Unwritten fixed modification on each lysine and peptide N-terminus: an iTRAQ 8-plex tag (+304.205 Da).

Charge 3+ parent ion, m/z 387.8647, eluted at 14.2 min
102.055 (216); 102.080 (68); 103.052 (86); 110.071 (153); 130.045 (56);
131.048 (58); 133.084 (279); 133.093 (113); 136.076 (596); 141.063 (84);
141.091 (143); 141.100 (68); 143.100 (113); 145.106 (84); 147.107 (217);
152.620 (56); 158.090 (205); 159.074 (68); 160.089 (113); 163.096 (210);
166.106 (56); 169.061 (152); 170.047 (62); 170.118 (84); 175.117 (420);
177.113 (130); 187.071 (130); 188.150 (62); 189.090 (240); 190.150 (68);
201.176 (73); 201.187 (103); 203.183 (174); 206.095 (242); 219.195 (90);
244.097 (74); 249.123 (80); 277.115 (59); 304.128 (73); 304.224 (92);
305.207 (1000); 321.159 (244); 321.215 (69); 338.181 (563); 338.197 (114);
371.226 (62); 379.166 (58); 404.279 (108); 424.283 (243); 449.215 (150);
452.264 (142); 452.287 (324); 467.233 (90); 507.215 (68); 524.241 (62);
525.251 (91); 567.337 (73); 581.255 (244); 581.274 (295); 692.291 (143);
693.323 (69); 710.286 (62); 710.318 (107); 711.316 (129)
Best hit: FEGGEYR (prob. 0.99)
Modifications: only the fixed ones | Chemical formula: C45[13C]7H76N13[15N]O16 | Theoretical neutral mass: 1160.5769 Da | Explained intensity: 38% | Cleavages seen: 6 of 6 | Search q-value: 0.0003 | Source protein: Fibrillarin-like rRNA/tRNA 2'-O-methyltransferase (flpA, A0A097QR47) | Measured neutral mass: 1160.572 Da | Order not shown by the fragments: none
Ions assigned: immonium E = 102.055, immonium Y = 136.076, y1-NH3 = 158.090, y1 = 175.117, int(EGG) = 244.097, y2-NH3 = 321.159, y2 = 338.181, a1 = 424.283, y3-H2O = 449.215, b1 = 452.287, y3 = 467.233, y4-NH3 = 507.215, y4 = 524.241, y5 = 581.274, y6-H2O = 692.291, y6 = 710.318

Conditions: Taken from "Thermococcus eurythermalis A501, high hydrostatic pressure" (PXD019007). The sample was sourced from Thermococcus eurythermalis. Sample conditions: strain: A501; material: cells; medium: Thermococcales rich medium; genome: CP008887-CP008888. Digestion enzyme: trypsin. Mass spectrometer: TripleTOF 5600.